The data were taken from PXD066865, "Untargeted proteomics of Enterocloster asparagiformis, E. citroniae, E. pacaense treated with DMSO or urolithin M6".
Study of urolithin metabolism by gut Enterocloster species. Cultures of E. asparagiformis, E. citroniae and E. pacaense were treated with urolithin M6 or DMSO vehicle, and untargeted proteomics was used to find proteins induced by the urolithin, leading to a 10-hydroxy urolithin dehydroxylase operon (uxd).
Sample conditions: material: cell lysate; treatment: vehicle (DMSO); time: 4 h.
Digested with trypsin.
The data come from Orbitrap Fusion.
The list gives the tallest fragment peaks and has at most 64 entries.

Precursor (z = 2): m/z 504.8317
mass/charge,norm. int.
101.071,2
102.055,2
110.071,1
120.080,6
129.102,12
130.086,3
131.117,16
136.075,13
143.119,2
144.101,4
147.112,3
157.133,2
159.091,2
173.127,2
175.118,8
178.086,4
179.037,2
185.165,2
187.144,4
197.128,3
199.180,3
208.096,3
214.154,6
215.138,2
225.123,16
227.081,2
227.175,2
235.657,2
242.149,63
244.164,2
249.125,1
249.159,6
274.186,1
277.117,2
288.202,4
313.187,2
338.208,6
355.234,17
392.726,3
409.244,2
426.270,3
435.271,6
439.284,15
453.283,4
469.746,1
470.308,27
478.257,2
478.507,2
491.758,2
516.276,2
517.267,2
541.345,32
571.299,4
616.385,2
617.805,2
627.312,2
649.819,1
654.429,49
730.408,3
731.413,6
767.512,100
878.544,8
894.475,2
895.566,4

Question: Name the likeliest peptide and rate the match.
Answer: IQLLAPVVR [99%]

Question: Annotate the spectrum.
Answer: 175.118 y1, 274.186 y2, 470.308 y4, 235.657 y4^2, 541.345 y5, 654.429 y6, 767.512 y7, 895.566 y8, 242.149 b2, 355.234 b3, 453.283 y4-NH3, 878.544 y8-NH3, 225.123 b2-NH3, 338.208 b3-NH3, 214.154 a2, 197.128 internal PV, 199.180 internal LL-CO, 227.175 internal LL, 426.270 internal QLLA, 101.071 Q immonium

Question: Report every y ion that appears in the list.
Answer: y1, y2, y4, y5, y6, y7 and y8.

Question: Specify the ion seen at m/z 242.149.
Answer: The signal at m/z 242.149 corresponds to b2, namely the first 2 residues (IQ), charge 1+.

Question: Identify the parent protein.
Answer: UvrABC system protein A (uvrA, A0AA41K710, Enterocloster citroniae), residues 150 to 158; it is shared, with other genes numbering 2.